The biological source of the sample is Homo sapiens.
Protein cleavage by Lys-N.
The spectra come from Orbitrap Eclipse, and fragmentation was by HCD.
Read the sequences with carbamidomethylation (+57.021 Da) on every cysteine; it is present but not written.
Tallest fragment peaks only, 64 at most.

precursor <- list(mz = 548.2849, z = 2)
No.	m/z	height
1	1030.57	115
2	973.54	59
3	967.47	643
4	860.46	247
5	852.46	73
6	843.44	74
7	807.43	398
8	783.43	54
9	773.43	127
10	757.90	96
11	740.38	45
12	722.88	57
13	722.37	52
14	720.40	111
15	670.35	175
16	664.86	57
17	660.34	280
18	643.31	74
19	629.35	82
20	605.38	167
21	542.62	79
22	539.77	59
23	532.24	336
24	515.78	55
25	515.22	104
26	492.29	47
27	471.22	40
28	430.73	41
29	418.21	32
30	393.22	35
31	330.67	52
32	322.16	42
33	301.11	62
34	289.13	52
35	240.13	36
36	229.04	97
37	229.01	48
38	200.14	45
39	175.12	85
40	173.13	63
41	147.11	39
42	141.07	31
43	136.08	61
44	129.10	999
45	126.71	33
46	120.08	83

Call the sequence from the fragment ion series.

Taking the precursor at m/z 548.2849 with its charge of 2+, we get a neutral mass of 1094.555 Da.

Reading from the C-terminal end, the y series starts at water plus a proton (19.018):
y1 175.12: +156.10 = R
y3 393.22: +218.10 = possibly A + F (order not shown)
y4 492.29: +99.07 = V
y5 605.38: +113.09 = L/I
y6 720.40: +115.02 = D
y7 807.43: +87.03 = S
y8 967.47: +160.04 = C(+57.02)
Taking the last y ion from MH+ leaves 128.09 = K

The steps fix KCSDLV(218.10 Da)R, where a mass stands for residues that they leave open. Any L could be I.

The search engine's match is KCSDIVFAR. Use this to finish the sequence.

FA accounts for the 218.10 gap (calc. 218.106).
Total: 1094.554 Da calculated, 1094.555 Da from the precursor.

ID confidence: 99%
Fragment ions: 120.08 is imm F, 175.12 is y1+, 289.13 is b2+, 393.22 is y3+, 492.29 is y4+, 539.77 is p-NH3++, 605.38 is y5+, 720.40 is y6+, 807.43 is y7+, 967.47 is y8+
Probably co-isolated: KADAGGLGISIKGGREN/3 at m/z 548.30, with 200.14 is b2+, 532.24 is y5+, 660.34 is y6+, 670.35 is b8+, 773.43 is y7+, 783.43 is b9+, 860.46 is y8+, 973.54 is y9+, 1030.57 is y10+